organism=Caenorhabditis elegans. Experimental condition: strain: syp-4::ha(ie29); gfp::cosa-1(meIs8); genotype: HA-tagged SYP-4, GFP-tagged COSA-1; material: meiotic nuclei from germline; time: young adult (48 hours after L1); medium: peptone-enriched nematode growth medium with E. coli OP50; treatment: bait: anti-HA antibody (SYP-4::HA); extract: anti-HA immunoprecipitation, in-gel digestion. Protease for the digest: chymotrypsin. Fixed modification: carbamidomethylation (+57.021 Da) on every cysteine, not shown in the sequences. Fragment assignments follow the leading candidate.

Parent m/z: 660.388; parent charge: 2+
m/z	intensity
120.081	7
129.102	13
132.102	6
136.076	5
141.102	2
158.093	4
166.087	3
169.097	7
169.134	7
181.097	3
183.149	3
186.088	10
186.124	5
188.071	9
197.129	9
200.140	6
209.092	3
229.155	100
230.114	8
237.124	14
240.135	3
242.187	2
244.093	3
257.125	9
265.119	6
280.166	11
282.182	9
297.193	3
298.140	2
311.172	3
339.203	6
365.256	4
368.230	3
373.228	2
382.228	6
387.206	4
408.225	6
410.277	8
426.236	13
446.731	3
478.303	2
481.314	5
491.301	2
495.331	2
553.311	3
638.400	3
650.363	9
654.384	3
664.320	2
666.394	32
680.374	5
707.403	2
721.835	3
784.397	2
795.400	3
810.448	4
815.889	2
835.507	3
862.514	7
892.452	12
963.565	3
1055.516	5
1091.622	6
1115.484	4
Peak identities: y2 229.155 | b7 666.394 | PVTQ internal 426.236 | b2 186.088 | PAI internal 282.182 | PV internal 197.129 | b3 257.125 | KPAI internal 410.277 | TQ internal 230.114 | PA internal 169.097 | b9 862.514 | PV-CO internal 169.134 | b11 1091.622 | y1 132.102 | y3-H2O 339.203 | AK internal 200.140 | b8(2+) 382.228 | a2 158.093 | b6 553.311 | b10 963.565 | a7 638.400 | AAKP internal 368.230 | AKP internal 297.193 | y6 654.384 | PA-CO internal 141.102 | PAIPV internal 478.303
What it could be: {"NAAKPAIPVTQPL": 0.99}
PTMs: none; Explained intensity: 60%; Bonds covered: 9 of 12; Protein match: Nuclear Pore complex Protein (npp-9, Q86G90); Taxon: Caenorhabditis elegans